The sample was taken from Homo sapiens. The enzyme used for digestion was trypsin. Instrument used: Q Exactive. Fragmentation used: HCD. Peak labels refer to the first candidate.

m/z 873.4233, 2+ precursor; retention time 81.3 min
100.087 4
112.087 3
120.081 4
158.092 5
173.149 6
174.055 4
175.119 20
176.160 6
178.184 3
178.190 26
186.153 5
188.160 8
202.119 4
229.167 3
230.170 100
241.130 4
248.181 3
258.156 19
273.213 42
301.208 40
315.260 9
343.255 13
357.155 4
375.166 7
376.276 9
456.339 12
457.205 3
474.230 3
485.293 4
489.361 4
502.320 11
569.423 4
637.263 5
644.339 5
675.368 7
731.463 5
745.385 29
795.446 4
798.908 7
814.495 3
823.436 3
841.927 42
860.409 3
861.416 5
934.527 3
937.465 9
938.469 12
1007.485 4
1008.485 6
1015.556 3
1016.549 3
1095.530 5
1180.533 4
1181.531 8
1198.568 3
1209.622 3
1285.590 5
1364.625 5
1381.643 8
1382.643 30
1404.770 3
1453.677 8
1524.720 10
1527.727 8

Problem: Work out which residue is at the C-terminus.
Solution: R, arginine.

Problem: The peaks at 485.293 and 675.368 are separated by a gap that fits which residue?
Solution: The gap is 190.075, which matches tryptophan (W) with oxidation to kynurenine, residue mass 190.074.

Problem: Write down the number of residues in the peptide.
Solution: The peptide is 13 residues long.

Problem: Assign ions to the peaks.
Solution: 175.119 [y1 +R]; 301.208 [b1 +(tmt)-A]; 485.293 [b3 +PS]; 675.368 [b4 +W(kyn)]; 937.465 [b6 +FD]; 1095.530 [b8 +TG]; 158.092 [y1-NH3]; 258.156 [y2-CH4SO]; 474.230 [y4-CH4SO]; 644.339 [y6-CH4SO]; 745.385 [y7-CH4SO]; 860.409 [y8-CH4SO]; 1007.485 [y9-CH4SO]; 1381.643 [y12-CH4SO]; 273.213 [a1]; 357.155 [int. PSW(kyn)-H2O]; 375.166 [int. PSW(kyn)]; 637.263 [int. PSW(kyn)FD]; 112.087 [imm. R-NH3]; 120.081 [imm. F]; 230.170 [tag ion]; 1008.485 [y9-CH4SO M+1]

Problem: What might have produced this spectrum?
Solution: (tmt)-APSW(kyn)FDTGLSEM(ox)R - 90%